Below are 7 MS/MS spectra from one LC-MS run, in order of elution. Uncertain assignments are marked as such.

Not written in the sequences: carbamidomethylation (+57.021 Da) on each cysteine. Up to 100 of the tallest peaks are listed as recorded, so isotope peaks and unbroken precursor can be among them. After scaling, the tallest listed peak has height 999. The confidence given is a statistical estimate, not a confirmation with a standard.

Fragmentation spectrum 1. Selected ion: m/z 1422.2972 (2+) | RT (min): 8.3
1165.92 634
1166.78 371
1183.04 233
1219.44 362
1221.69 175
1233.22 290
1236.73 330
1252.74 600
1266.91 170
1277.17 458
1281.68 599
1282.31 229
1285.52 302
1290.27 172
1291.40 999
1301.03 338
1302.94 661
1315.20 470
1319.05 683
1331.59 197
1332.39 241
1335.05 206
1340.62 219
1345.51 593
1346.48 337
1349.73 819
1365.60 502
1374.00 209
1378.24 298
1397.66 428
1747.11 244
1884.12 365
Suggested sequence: no peptide assigned

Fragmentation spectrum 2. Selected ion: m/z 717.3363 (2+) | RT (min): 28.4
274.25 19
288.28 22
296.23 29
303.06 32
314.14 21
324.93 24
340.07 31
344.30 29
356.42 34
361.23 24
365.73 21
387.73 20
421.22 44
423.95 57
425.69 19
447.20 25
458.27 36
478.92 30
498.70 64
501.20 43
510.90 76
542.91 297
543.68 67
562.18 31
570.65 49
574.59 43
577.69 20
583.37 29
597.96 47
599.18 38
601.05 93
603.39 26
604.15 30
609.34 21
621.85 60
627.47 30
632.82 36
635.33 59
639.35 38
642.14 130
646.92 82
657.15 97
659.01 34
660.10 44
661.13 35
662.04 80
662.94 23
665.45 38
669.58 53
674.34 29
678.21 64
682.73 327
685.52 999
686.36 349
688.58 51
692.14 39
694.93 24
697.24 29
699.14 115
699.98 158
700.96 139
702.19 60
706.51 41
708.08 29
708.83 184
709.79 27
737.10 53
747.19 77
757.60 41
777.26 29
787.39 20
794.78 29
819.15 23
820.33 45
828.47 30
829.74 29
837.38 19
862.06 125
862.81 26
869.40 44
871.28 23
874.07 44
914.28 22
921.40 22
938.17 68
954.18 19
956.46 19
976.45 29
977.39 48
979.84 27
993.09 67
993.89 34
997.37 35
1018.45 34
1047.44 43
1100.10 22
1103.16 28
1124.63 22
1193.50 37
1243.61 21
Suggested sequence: no peptide assigned

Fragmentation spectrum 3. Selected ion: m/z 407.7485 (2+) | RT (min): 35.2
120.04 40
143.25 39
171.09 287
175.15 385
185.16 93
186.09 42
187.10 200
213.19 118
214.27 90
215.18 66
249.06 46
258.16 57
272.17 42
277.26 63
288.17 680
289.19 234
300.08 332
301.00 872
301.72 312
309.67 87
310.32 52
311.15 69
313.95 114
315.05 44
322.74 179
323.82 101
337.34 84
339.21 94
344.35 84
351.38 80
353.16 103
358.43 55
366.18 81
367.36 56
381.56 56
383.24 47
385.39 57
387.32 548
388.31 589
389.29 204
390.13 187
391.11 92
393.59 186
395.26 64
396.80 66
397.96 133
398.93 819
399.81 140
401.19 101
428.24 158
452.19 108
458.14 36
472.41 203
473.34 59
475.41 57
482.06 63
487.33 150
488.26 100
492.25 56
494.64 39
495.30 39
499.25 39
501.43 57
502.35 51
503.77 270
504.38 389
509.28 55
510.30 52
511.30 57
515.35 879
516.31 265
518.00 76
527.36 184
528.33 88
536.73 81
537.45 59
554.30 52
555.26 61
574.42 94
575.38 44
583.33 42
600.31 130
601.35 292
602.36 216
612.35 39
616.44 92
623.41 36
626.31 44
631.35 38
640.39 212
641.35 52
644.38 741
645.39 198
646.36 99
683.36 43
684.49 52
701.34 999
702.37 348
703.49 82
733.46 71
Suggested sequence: LGEQVLR, good
Modified residues: none
Matched peaks:
171.09	b2
175.15	y1
272.17	a3
288.17	y2
300.08	b3
322.74	y5++
351.38	y6++
387.32	y3
398.93	prec-H2O++
428.24	b4
499.25	a5
509.28	b5-H2O
515.35	y4
516.31	y4 isotope
527.36	b5
612.35	a6
623.41	b6-NH3
640.39	b6
641.35	b6 isotope
644.38	y5
645.39	y5 isotope
683.36	y6-H2O
701.34	y6
702.37	y6 isotope

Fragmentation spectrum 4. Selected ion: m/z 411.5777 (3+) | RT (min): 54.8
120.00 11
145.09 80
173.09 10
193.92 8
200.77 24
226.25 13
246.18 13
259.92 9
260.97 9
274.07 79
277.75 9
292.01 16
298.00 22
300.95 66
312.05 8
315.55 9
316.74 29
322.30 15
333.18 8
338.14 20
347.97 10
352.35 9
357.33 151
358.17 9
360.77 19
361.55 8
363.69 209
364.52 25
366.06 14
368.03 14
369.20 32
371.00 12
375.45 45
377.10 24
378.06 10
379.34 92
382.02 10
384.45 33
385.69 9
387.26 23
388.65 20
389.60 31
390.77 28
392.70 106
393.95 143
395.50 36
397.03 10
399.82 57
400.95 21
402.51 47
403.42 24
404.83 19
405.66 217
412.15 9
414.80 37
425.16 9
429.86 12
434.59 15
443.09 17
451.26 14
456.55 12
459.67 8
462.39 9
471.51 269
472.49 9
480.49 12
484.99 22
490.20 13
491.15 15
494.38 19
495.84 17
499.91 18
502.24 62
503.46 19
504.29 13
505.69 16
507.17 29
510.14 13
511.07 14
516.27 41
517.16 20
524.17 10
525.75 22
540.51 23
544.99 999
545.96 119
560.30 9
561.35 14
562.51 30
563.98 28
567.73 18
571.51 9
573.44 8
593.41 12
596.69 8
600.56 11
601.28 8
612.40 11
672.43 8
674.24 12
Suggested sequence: GSFLDLPKSIR, good
Modified residues: none
Matched peaks:
145.09	b2 or y2++
300.95	y5++
363.69	y9+++
375.45	y3
392.70	y10+++
471.51	y8++
544.99	y9++

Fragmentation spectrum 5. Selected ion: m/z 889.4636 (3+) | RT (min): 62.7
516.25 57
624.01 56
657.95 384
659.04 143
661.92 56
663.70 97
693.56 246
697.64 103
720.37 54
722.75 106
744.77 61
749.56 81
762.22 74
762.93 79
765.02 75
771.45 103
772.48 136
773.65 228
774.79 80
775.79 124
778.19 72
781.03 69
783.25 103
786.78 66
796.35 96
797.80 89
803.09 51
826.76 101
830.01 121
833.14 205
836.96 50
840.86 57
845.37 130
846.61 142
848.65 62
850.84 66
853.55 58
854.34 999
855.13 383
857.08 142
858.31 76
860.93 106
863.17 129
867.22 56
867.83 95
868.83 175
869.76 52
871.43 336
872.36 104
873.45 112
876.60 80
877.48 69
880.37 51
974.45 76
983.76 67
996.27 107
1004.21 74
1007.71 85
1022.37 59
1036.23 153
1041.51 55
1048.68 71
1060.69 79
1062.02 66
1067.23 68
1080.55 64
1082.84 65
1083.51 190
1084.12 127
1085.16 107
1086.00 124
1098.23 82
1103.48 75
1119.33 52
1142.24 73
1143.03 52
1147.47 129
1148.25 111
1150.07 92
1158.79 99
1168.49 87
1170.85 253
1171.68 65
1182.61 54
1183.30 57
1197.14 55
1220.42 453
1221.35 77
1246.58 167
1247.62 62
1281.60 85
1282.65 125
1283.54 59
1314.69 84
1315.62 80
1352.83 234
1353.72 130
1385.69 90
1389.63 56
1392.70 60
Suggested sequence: VQVGLVDERWVAPDQEGSNEALVR, good
Modified residues: none
Matched peaks:
657.95	y12++
693.56	y13++
771.45	y7-NH3
783.25	b14++
845.37	y8
974.45	y9
1036.23	y18++
1086.00	y19++
1142.24	y20++
1170.85	y21++
1182.61	b10
1197.14	b22++
1220.42	y22++
1246.58	b23++
1281.60	b11
1314.69	y12
1315.62	y12 isotope
1352.83	b12
1353.72	b12 isotope
1385.69	y13

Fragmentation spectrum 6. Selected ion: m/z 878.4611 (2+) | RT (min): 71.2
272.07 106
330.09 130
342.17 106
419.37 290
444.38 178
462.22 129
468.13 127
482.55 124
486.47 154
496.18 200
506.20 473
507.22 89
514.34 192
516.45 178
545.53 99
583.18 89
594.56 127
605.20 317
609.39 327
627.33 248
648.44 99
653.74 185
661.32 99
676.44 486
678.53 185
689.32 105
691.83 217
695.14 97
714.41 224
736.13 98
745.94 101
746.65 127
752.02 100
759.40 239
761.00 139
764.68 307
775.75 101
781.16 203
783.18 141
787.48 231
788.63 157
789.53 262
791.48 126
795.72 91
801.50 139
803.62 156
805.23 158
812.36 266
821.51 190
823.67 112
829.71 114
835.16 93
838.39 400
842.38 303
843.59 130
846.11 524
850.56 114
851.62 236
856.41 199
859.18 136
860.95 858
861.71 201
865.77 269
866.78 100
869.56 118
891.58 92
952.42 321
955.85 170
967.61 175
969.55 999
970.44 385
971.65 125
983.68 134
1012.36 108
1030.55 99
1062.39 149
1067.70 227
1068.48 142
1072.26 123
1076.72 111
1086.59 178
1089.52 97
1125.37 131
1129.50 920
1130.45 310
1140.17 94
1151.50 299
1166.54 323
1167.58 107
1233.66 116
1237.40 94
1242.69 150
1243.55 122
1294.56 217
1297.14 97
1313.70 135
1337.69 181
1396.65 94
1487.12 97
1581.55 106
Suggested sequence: TDLLALCSPGPDELVR, good
Modified residues: only the fixed ones
Matched peaks:
330.09	b3
496.18	b5-H2O
514.34	b5
516.45	y4
609.39	b6-H2O
627.33	b6
759.40	a7
787.48	b7
856.41	b8-H2O
869.56	prec-H2O++
969.55	y9
970.44	y9 isotope
1129.50	y10
1130.45	y10 isotope
1242.69	y11
1243.55	y11 isotope
1313.70	y12

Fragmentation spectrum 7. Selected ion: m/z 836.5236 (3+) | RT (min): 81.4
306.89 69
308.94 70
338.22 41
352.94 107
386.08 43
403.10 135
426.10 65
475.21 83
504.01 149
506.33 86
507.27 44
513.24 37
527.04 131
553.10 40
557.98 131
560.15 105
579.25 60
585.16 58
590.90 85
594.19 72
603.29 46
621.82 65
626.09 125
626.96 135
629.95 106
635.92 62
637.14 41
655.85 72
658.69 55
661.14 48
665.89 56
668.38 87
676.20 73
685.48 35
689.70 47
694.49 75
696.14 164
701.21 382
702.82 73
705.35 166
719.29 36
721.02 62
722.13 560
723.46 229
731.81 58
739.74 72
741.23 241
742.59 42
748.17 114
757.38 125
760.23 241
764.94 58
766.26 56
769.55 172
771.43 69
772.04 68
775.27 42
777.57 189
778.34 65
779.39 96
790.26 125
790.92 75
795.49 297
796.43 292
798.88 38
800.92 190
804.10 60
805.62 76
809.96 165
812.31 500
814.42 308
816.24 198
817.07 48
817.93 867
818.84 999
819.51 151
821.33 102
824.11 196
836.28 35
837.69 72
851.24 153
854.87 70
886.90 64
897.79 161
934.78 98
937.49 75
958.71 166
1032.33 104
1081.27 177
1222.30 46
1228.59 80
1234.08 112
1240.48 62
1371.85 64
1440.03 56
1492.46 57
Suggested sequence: none found

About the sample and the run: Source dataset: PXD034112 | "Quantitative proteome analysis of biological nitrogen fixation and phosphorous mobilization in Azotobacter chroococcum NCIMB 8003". The sample: organism: Azotobacter chroococcum; strain: NCIMB 8003; material: cells. Protease for the digest: trypsin. Instrument: Orbitrap Fusion; fragmentation: CID. Fragment tolerance: 0.5 m/z.